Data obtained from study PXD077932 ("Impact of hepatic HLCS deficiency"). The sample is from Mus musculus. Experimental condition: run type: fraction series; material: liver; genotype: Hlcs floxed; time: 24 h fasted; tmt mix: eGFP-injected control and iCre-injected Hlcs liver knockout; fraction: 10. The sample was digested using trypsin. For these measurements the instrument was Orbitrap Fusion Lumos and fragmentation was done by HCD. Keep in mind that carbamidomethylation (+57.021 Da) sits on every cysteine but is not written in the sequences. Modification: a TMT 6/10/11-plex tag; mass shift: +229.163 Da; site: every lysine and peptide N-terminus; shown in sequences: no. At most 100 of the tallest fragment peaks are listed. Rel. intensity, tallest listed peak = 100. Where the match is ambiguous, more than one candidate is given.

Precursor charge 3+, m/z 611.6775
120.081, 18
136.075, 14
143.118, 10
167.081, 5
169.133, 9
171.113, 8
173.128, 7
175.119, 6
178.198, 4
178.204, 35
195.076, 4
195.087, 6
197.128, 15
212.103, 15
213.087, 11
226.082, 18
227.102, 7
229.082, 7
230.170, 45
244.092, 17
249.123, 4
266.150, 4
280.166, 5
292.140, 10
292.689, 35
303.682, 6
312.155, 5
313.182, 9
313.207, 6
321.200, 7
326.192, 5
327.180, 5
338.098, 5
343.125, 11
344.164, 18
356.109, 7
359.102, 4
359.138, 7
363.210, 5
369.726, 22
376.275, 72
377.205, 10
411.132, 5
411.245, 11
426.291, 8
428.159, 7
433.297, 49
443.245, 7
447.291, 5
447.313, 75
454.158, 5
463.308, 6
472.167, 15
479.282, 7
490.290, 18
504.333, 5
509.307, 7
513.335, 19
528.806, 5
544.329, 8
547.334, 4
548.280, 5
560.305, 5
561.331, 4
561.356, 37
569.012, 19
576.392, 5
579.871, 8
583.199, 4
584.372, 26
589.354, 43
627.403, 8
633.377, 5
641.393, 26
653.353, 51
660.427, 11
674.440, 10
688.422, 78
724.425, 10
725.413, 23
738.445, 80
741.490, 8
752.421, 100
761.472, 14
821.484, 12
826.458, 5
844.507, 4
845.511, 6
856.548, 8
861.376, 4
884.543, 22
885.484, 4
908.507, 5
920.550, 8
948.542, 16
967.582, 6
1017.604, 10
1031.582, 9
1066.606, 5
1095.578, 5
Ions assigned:
376.275,y(1)
447.313,y(2)
584.372,y(3)
292.689,y(3)++
641.393,y(4)
321.200,y(4)++
738.445,y(5)
369.726,y(5)++
885.484,y(6)
443.245,y(6)++
377.205,b(1)
490.290,b(2)
653.353,b(3)
752.421,b(4)
948.542,b(6)
1095.578,b(7)
821.484,y(6)-CH4SO
411.245,y(6)-CH4SO++
1017.604,y(8)-CH4SO
426.291,b(2)-CH4SO
589.354,b(3)-CH4SO
688.422,b(4)-CH4SO
884.543,b(6)-CH4SO
1031.582,b(7)-CH4SO
724.425,a(4)
920.550,a(6)
292.140,internal PGH
344.164,internal PVM[+15.9949]
136.075,immonium Y
230.170,whole tag
Candidate: M[+15.9949]LYVPVM[+15.9949]PGHAK - confident
Calculated mass: 1832.0094 Da
Error: +0.7 ppm
Explained intensity: 57%
Cleavages seen: 10 of 11
Source protein: Ubiquitin-like modifier-activating enzyme 6 (Uba6, Q8C7R4)
Protein positions: 992-1003
Organism: Mus musculus
Order not fixed by the main ion series: P5-V6